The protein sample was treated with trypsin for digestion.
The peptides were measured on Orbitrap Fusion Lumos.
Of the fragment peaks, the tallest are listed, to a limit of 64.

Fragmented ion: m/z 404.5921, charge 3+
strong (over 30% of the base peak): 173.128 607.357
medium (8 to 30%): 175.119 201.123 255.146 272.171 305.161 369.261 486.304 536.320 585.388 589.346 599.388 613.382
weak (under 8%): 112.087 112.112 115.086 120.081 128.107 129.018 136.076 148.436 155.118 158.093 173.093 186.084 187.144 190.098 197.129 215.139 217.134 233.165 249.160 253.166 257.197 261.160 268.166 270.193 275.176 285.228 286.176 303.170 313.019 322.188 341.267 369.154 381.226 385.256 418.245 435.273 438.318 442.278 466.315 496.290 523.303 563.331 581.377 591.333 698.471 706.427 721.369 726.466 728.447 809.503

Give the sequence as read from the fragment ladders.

Precursor m/z 404.5921 at 3+ works out to 1210.754 Da neutral mass.

y series, C-terminal residue first, counted from water plus a proton (19.018):
y1 175.119: +156.101 = R
y2 272.171: +97.052 = P
y3 385.256: +113.085 = L/I
y4 486.304: +101.048 = T
y5 599.388: +113.084 = L/I
From the end of the y ladder to the whole peptide (MH+): 612.37 = a gap (residues unknown)

Here is the b series, read from the N-terminus and starting from a proton (1.007):
b2 270.193: +269.186 = a gap consistent with L/I + R
b3 369.261: +99.068 = V
b4 466.315: +97.054 = P
b5 613.382: +147.067 = F
b6 726.466: +113.084 = L/I

So far the sequence reads {269.186}VPFLTLPR, with masses in place of the unread parts. Read L as L or I.

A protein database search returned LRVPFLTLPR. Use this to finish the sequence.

Gap 269.186 -> LR (269.185)
Whole peptide: calculated 1210.755 Da, measured 1210.754.

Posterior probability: 0.99
Annotated peaks: 112.087 is R-NH3 immonium; 120.081 is F immonium; 158.093 is y1-NH3; 175.119 is y1; 253.166 is b2-NH3; 255.146 is y2-NH3; 270.193 is b2; 272.171 is y2; 341.267 is a3; 369.261 is b3; 385.256 is y3; 438.318 is a4; 466.315 is b4; 486.304 is y4; 581.377 is y5-H2O; 585.388 is a5; 599.388 is y5; 613.382 is b5; 698.471 is a6; 726.466 is b6; 728.447 is y6-H2O; 809.503 is b7-H2O